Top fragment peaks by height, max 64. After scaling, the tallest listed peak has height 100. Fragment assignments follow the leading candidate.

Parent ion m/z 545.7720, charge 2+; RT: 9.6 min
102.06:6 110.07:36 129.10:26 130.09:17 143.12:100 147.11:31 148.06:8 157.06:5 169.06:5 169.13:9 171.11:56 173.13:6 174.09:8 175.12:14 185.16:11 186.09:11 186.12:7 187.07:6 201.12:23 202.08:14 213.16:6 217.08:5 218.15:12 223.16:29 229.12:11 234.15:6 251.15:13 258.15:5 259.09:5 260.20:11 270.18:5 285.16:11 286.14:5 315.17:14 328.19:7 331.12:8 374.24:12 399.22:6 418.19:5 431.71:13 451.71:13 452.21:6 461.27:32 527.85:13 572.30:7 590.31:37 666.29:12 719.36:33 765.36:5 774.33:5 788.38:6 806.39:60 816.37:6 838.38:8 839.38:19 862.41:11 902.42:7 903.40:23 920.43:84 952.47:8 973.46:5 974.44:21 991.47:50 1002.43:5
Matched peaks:
  147.11 y1
  260.20 y2
  374.24 y3
  461.27 y4
  590.31 y5
  719.36 y6
  806.39 y7
  920.43 y8
  991.47 y9
  171.11 b2
  285.16 b3
  129.10 y1-H2O
  130.09 y1-NH3
  572.30 y5-H2O
  788.38 y7-H2O
  902.42 y8-H2O
  903.40 y8-NH3
  451.71 y8-H2O²⁺
  452.21 y8-NH3²⁺
  973.46 y9-H2O
  974.44 y9-NH3
  143.12 a2
  174.09 NS-CO internal
  186.09 AN internal
  202.08 NS internal
  217.08 SE internal
  259.09 EE internal
  315.17 SNL internal
  331.12 NSE internal
  102.06 imm E
Assignment: VANSEESNLK - 99%
Mods: none | Chemical formula: C44H75N13O19 | Calculated mass: 1089.5302 Da | Bond coverage: 9 of 9 | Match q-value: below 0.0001 | Precursor neutral mass: 1089.529 Da | Stretches of unproven order: none

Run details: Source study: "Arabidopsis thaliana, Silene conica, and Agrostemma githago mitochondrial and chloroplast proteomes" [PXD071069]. The sample: organism: Arabidopsis thaliana; strain: Col-0; material: purified chloroplasts from rosette leaves; time: about 9 weeks after sowing; medium: potting mix, short day (10 h light); extract: PreOmics iST lysis, S-trap tryptic digest. Proteins were subjected to digestion with trypsin. These are HCD spectra acquired on Q Exactive HF.